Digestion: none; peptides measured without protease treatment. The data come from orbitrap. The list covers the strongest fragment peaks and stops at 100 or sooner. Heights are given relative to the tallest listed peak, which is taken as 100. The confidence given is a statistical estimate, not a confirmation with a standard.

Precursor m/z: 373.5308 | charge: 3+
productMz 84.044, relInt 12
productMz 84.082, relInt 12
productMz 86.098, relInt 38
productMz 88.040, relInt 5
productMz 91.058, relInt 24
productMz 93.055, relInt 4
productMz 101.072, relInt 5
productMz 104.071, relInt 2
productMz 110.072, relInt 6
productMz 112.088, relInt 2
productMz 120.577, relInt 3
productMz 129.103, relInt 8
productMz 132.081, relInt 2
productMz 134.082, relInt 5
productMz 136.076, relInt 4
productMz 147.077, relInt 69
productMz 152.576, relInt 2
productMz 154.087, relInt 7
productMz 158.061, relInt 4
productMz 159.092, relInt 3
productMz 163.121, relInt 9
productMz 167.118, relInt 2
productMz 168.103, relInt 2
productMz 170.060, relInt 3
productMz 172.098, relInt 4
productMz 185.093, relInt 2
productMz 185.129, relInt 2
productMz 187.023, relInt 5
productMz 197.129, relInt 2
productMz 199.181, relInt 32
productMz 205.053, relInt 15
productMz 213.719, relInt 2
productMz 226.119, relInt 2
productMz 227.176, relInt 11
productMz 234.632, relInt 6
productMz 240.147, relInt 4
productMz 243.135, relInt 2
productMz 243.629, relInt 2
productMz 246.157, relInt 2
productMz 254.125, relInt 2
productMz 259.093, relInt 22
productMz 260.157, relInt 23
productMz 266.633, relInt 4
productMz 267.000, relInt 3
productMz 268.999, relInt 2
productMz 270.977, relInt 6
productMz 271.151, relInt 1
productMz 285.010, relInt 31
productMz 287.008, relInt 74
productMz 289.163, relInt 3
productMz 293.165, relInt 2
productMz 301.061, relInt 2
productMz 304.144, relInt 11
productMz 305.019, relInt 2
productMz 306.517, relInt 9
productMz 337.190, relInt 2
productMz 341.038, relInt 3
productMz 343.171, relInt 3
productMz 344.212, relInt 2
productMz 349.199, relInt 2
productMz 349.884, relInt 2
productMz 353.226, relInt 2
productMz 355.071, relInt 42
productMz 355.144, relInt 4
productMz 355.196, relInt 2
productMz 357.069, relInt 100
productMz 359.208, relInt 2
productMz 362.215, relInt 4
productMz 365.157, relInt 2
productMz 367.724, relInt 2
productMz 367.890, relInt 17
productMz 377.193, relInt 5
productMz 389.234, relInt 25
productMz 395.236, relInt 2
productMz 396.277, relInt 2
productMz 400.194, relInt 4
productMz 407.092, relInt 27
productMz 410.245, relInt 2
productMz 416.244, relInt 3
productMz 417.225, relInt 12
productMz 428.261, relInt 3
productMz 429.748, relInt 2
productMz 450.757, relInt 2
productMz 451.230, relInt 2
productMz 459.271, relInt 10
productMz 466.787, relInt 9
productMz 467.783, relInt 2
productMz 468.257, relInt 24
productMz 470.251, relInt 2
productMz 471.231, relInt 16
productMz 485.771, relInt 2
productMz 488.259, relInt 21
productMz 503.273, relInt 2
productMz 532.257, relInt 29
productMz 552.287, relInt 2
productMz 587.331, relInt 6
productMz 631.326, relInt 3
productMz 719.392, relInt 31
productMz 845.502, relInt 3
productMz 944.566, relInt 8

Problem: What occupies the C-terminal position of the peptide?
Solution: Alanine, i.e. A.

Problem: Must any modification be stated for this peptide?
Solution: Yes. What should be reported: oxidation on M2.

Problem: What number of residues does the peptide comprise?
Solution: Peptide length = 9 residues.

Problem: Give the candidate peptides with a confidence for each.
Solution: RM(+15.99)IDVQNRA
Probability: 99%

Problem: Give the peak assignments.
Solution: 84.044 Imm-Q-NH3, 86.098 Imm-L/I, 88.040 Imm-D, 101.072 Imm-Q, 112.088 Imm-R-NH3, 152.576 b2++, 240.147 b2-CH4SO, 246.157 y2, 266.633 b4++, 304.144 b2, 343.171 y3-NH3, 389.234 a3, 417.225 b3, 468.257 b4-CH4SO, 470.251 y4-H2O, 471.231 y4-NH3, 488.259 y4, 532.257 b4, 587.331 y5, 631.326 b5